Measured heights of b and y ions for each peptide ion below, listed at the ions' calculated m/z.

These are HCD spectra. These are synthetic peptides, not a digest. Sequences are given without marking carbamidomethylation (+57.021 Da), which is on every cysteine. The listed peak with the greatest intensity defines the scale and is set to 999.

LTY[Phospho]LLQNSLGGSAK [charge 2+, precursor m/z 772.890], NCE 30
{458.169, 999} [b3]
{974.527, 949} [y10]
{861.442, 899} [y9]
{571.253, 789} [b4]
{733.384, 769} [y8]
{419.225, 509} [y5]
{1087.611, 500} [y11]
{1330.640, 400} [y12]
{619.341, 340} [y7]
{215.139, 230} [b2]
{684.337, 180} [b5]
{532.309, 160} [y6]
{716.348, 150} [y13(2+)]
{362.203, 120} [y4]
{147.113, 80} [y1]
{218.150, 70} [y2]
{305.182, 70} [y3]
{812.395, 60} [b6]
{1431.688, 30} [y13]
{1013.470, 20} [b8]

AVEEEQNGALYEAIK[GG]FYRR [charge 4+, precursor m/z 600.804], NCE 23
{736.904, 999} [y10(2+)]
{680.362, 959} [y9(2+)]
{800.933, 400} [y12(2+)]
{772.423, 360} [y11(2+)]
{598.830, 350} [y8(2+)]
{857.955, 300} [y13(2+)]
{171.113, 260} [b2]
{534.309, 170} [y7(2+)]
{744.034, 170} [y17(3+)]
{453.910, 120} [y9(3+)]
{857.364, 100} [b8]
{928.401, 100} [b9]
{491.605, 90} [y10(3+)]
{515.284, 90} [y11(3+)]
{686.299, 70} [b6]
{986.505, 60} [y15(2+)]
{300.155, 50} [b3]
{558.241, 50} [b5]
{572.306, 50} [y13(3+)]
{614.992, 40} [y14(3+)]
{658.006, 40} [y15(3+)]
{921.984, 40} [y14(2+)]
{1041.485, 40} [b10]
{175.119, 30} [y1]
{321.180, 20} [y4(2+)]
{498.791, 20} [y6(2+)]
{701.020, 20} [y16(3+)]

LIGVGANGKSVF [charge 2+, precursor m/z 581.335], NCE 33
{227.175, 999} [b2]
{284.197, 999} [b3]
{935.495, 659} [y10]
{779.405, 549} [y8]
{166.086, 539} [y1]
{537.303, 180} [y5]
{651.346, 170} [y6]
{480.282, 90} [y4]
{383.265, 80} [b4]
{722.383, 80} [y7]
{878.473, 80} [y9]
{897.515, 80} [b10]
{265.155, 60} [y2]
{996.584, 50} [b11]
{1048.579, 40} [y11]
{439.740, 30} [y9(2+)]
{524.793, 30} [y11(2+)]
{449.261, 20} [b10(2+)]
{810.483, 20} [b9]
{682.388, 10} [b8]